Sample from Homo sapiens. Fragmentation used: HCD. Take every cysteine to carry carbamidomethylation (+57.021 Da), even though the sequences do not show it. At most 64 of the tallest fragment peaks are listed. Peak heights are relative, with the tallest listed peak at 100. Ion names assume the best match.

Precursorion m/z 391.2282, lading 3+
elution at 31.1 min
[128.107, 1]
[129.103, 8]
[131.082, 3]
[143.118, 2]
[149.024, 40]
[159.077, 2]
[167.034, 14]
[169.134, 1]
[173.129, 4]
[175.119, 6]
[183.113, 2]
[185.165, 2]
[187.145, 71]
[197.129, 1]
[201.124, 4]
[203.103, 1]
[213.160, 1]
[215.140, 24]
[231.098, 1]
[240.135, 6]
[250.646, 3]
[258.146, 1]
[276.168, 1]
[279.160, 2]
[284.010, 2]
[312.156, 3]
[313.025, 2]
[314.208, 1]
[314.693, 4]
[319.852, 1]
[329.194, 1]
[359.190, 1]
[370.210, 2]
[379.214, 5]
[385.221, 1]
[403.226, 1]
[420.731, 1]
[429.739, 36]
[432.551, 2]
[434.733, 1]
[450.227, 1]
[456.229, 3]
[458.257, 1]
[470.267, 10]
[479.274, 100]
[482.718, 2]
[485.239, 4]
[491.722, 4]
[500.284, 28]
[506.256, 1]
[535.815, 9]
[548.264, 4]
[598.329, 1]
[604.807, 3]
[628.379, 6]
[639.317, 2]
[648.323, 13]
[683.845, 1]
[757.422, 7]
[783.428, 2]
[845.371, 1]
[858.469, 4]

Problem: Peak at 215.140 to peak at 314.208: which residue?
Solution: A residue mass of 99.068, that of valine (V), matches the observed gap of 99.068.

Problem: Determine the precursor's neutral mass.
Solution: 1170.663 Da, calculated as (m/z − 1.00728) × 3.

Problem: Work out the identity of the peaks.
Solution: 175.119 = y1+ +R, 500.284 = y4+ +PLD, 250.646 = y4++, 628.379 = y5+ +K, 314.693 = y5++, 757.422 = y6+ +E, 379.214 = y6++, 858.469 = y7+ +T, 429.739 = y7++, 479.274 = y8++ +V, 319.852 = y8+++, 535.815 = y9++ +L, 215.140 = b2+ +TL, 314.208 = b3+ +V, 385.221 = y3-H2O+, 370.210 = y6-H2O++, 420.731 = y7-H2O++, 470.267 = y8-H2O++, 197.129 = b2-H2O+, 187.145 = a2+, 173.129 = int(VT-CO), 183.113 = int(VT-H2O), 185.165 = int(LV-CO), 201.124 = int(VT), 203.103 = int(TE-CO), 213.160 = int(LV), 231.098 = int(TE), 240.135 = int(EK-H2O), 258.146 = int(EK)

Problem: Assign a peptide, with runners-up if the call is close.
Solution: TLVTEKPLDR 99%